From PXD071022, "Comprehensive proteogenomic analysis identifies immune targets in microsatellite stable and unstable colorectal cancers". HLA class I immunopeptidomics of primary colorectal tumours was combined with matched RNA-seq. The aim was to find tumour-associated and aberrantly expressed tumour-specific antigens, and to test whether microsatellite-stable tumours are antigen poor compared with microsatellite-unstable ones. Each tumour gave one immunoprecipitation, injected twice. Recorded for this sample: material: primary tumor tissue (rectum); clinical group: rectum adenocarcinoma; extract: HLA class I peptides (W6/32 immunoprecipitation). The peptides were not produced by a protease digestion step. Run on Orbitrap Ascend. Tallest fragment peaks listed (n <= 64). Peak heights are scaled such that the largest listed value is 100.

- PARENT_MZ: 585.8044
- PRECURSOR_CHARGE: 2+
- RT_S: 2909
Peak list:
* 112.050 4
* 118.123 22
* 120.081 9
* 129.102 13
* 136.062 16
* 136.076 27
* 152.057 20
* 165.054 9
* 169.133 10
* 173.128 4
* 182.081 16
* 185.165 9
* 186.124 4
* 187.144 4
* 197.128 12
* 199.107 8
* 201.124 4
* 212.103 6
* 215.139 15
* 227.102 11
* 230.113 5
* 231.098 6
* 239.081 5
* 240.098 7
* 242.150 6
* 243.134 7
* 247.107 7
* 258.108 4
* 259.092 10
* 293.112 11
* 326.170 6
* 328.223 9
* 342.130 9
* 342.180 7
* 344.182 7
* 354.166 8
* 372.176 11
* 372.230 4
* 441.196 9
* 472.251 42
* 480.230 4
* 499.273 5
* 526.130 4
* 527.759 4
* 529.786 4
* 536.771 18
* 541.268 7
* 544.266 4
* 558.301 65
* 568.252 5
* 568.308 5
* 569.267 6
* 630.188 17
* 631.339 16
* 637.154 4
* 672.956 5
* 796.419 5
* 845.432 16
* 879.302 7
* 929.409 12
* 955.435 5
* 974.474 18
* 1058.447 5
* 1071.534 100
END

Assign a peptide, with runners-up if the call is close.
1. VPEDVGKADQL (prob. 99%)

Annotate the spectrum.
y10 at 1071.534, y9 at 974.474, y6 at 631.339, y8 at 845.432, b2 at 197.128, a2 at 169.133, b4 at 441.196, internal PED at 342.130, y2-NH3 at 243.134, y2-H2O at 242.150, b3 at 326.170, b8 at 796.419, y10-NH3^2 at 527.759

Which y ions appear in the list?
y6, y8, y9 and y10.

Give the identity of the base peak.
For m/z 1071.534, the assignment is y10: the last 10 residues (PEDVGKADQL), charge 1+.